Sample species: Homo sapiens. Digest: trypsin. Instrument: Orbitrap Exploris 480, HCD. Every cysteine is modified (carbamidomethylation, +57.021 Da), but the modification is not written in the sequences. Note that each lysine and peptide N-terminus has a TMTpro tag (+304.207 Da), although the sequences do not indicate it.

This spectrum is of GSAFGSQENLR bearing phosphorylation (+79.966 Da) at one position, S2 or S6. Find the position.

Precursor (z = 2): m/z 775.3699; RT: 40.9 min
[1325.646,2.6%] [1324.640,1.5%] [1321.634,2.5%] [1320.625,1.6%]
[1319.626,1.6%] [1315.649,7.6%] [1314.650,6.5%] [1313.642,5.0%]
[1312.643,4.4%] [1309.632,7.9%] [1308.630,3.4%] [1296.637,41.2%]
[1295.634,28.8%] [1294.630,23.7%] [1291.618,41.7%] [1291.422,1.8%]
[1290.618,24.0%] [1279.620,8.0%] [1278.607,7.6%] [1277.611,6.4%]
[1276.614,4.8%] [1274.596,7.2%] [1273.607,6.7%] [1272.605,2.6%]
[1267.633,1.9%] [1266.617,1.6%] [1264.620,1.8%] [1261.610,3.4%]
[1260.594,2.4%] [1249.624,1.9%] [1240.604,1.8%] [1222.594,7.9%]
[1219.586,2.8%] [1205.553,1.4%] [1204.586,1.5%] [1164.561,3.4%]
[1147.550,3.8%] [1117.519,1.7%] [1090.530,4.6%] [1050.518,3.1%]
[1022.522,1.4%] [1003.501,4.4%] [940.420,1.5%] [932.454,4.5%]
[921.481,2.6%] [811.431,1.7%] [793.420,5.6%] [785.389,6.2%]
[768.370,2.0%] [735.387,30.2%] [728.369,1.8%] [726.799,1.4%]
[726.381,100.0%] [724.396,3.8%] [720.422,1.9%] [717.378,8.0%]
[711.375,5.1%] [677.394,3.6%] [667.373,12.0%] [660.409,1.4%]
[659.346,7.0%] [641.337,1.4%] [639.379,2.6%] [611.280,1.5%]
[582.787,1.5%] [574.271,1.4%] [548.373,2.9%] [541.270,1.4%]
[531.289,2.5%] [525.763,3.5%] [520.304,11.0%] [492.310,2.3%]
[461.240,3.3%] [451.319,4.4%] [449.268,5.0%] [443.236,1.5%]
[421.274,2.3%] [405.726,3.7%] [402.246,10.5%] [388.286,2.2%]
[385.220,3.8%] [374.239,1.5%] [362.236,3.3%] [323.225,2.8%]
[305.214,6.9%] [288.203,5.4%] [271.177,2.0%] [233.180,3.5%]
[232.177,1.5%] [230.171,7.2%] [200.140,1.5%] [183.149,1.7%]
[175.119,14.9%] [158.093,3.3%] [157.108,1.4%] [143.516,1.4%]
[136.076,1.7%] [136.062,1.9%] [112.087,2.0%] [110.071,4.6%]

Putting the modification on S6 matches b2 at 449.268, b3 at 520.304 and b4 at 667.373; putting it on S2 does not. GSAFGS(+79.97)QENLR, with S6 as the site.

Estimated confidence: 99%
Identified fragments: 726.381 -> precursor-98^2+ | 175.119 -> y1 | 667.373 -> b4 | 520.304 -> b3 | 402.246 -> y3 | 659.346 -> y5 | 305.214 -> tag ion | 785.389 -> y7-98 | 793.420 -> b6-98 | 288.203 -> y2 | 449.268 -> b2 | 1090.530 -> y10-98 | 932.454 -> y8-98 | 1003.501 -> y9-98 | 724.396 -> b5 | 385.220 -> y3-17 | 1164.561 -> b9-98 | 158.093 -> y1-17 | 362.236 -> b1 | 1050.518 -> b8-98 | 921.481 -> b7-98 | 639.379 -> a4 | 531.289 -> y4 | 492.310 -> a3 | 421.274 -> a2 | 112.087 -> immonium R-17 | 271.177 -> y2-17 | 728.369 -> y6-98 | 157.108 -> y1-18 | 641.337 -> y5-18